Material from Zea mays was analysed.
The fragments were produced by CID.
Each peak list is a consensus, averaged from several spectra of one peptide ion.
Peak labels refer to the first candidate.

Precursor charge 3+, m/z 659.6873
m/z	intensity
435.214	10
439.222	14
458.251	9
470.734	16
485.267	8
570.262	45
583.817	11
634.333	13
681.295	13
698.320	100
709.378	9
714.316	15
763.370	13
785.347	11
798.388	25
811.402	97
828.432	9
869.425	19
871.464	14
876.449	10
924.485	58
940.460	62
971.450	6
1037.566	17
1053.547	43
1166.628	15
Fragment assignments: 439.222: y3, 570.262: y4, 698.320: y5, 811.402: y6, 924.485: y7, 1037.566: y8, 458.251: b4, 798.388: b7, 869.425: b8, 435.214: b8^2+, 940.460: b9, 470.734: b9^2+, 1053.547: b10, 1166.628: b11, 583.817: b11^2+, 681.295: y5-NH3
Shortlist:
#1 KELSPQDAALLIQMTYR, 99%
Mods: none
Elemental formula: C87H145N23O27S
Calculated mass: 1976.0401 Da
Matched intensity: 84%
Bonds covered: 9 of 16